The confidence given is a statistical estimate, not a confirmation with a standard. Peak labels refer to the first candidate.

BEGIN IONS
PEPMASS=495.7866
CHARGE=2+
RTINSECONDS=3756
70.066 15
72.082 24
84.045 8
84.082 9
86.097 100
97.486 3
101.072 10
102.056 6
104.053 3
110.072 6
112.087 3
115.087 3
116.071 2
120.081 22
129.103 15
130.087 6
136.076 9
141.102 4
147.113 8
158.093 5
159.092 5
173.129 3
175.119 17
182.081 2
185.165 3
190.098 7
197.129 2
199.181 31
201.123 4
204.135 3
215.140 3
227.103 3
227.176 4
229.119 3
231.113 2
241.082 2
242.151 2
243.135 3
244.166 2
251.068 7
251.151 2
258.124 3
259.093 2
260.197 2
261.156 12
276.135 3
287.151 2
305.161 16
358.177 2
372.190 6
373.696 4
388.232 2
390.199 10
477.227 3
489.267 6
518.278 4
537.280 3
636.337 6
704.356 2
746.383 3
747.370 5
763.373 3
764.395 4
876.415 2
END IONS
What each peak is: 147.113 (y1); 204.135 (y2); 261.156 (y3); 390.199 (y4); 489.267 (y5); 636.337 (y6); 764.395 (y7); 227.176 (b2); 129.103 (y1-18); 130.087 (y1-17); 372.190 (y4-18); 746.383 (y7-18); 747.370 (y7-17); 373.696 (y7-18^2+); 199.181 (a2); 201.123 (internal VE-28); 229.119 (internal VE); 242.151 (internal IQ); 276.135 (internal QF); 72.082 (imm(V)); 84.045 (imm(E-18)); 84.082 (imm(K-17)); 86.097 (imm(L/I)); 101.072 (imm(Q)); 102.056 (imm(E)); 120.081 (imm(F))
Leading candidate: LIQFVEGGK - 0.99
Mods: none
Molecular formula: C46H75N11O13
Calculated mass: 989.5546 Da
Explained intensity: 66%
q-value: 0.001
Order not fixed by the main ion series: none

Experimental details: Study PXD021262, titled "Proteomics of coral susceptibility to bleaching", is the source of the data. Sample details: organism: Montipora capitata; material: coral tissue and skeletal matrix. The peptides result from digestion with trypsin. The instrument was Q Exactive, and the fragmentation method was HCD.